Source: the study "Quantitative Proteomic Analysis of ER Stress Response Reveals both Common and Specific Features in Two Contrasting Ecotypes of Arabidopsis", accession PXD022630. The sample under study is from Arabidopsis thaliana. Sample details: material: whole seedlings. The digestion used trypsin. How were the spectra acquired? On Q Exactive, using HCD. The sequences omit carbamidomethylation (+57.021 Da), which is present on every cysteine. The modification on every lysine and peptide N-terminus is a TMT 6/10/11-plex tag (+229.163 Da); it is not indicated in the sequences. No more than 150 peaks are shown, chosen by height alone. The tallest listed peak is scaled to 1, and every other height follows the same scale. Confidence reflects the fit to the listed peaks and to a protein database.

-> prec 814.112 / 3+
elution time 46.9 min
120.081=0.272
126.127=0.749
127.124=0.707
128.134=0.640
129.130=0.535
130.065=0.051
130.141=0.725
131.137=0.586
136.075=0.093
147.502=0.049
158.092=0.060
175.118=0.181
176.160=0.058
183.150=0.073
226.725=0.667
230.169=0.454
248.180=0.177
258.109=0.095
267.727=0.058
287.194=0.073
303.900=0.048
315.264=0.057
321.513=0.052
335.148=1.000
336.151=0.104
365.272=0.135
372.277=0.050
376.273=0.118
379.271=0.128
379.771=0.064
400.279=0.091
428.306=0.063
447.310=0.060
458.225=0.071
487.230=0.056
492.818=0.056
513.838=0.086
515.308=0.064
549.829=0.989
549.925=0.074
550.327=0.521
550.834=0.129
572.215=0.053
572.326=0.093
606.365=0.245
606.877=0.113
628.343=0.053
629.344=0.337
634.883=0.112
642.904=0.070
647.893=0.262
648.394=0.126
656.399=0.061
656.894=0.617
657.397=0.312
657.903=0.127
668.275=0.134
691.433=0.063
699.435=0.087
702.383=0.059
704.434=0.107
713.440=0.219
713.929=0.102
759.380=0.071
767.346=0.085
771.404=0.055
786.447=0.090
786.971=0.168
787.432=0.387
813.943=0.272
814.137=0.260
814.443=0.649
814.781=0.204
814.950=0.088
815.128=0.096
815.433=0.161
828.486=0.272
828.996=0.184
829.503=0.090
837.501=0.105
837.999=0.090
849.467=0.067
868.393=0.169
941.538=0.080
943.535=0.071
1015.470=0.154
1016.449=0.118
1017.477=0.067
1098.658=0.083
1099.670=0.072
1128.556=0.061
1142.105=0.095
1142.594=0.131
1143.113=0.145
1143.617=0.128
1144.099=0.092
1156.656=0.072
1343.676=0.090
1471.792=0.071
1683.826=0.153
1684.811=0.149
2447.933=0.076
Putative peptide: GLKPEDITIFTVFADCR [0.99]
Modified residues: only the fixed ones | Chemical formula: C105[13C]8H180N24[15N]2O31S | Intensity explained: 63% | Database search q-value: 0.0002 | Order not fixed by the main ion series: P4-D6, F13-D15
Assigned peaks: Imm-F 120.081; reporter ion 126.127; reporter ion 127.124; reporter ion 128.134; reporter ion 129.130; reporter ion 130.141; reporter ion 131.137; y1-NH3 158.092; y1 175.118; cleaved tag 230.169; b1 287.194; y2 335.148; y2 iso1 336.151; a2 372.277; b3++ 379.271; b3++ iso1 379.771; b2 400.279; b6++ 549.829; b6++ iso1 550.327; b6++ iso2 550.834; b7++ 606.365; b8-H2O++ 647.893; b8-H2O++ iso1 648.394; b8++ 656.894; b8++ iso1 657.397; b8++ iso2 657.903; y5 668.275; b9-H2O++ 704.434; b9++ 713.440; b9++ iso1 713.929; y6 767.346; b10++ 786.971; b11-H2O++ 828.486; b11-H2O++ iso1 828.996; b11-H2O++ iso2 829.503; b11++ 837.501; b11++ iso1 837.999; y7 868.393; y8 1015.470; b6 1098.658; b6 iso1 1099.670; y9 1128.556; y14 1683.826; y14 iso1 1684.811